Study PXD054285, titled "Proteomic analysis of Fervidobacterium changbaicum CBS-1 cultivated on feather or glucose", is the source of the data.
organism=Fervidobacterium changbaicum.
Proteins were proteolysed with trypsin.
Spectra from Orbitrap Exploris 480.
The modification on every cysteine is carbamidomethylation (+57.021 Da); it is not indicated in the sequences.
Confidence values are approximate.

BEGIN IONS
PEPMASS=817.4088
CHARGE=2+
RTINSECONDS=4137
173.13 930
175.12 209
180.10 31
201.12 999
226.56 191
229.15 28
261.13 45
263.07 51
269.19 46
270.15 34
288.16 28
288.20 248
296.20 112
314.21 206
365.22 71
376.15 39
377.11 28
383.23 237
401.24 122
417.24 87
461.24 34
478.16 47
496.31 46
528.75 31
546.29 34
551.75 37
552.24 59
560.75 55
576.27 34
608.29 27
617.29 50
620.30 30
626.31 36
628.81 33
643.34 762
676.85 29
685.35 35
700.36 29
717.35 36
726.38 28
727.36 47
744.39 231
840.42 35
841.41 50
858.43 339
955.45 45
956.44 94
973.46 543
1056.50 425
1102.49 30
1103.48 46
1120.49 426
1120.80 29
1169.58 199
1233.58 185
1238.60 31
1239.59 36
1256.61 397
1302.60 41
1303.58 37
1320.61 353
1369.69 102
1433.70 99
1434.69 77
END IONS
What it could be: {"SILSLM[Oxidation]DNTPEEIR": "99%"}
PTMs: oxidation on M6; Mass error: +0.1 ppm; From protein: Ornithine carbamoyltransferase (argF, A0ABX5QQI8); Residues: 9-22; Precursor neutral mass: 1632.803 Da
Fragment ions: 173.13 = a2 | 175.12 = y1 | 201.12 = b2 | 261.13 = internal LM[Oxidation] | 263.07 = internal M[Oxidation]D | 288.20 = y2 | 296.20 = b3-H2O | 314.21 = b3 | 376.15 = internal LM[Oxidation]D | 377.11 = internal M[Oxidation]DN | 383.23 = b4-H2O | 401.24 = b4 | 417.24 = y3 | 461.24 = internal LSLM[Oxidation] | 478.16 = internal M[Oxidation]DNT | 496.31 = b5-H2O | 528.75 = y9-CH4SO++ | 546.29 = y4 | 551.75 = y9-H2O++ | 552.24 = y9-NH3++ | 560.75 = y9++ | 608.29 = y10-H2O++ | 617.29 = y10++ | 626.31 = y5-NH3 | 643.34 = y5 | 685.35 = y12-CH4SO++ | 717.35 = y12++ | 726.38 = y6-H2O | 727.36 = y6-NH3 | 744.39 = y6 | 840.42 = y7-H2O | 841.41 = y7-NH3 | 858.43 = y7 | 955.45 = y8-H2O | 956.44 = y8-NH3 | 973.46 = y8 | 1056.50 = y9-CH4SO | 1102.49 = y9-H2O | 1120.49 = y9 | 1169.58 = y10-CH4SO | 1233.58 = y10 | 1256.61 = y11-CH4SO | 1302.60 = y11-H2O | 1303.58 = y11-NH3 | 1320.61 = y11 | 1369.69 = y12-CH4SO | 1433.70 = y12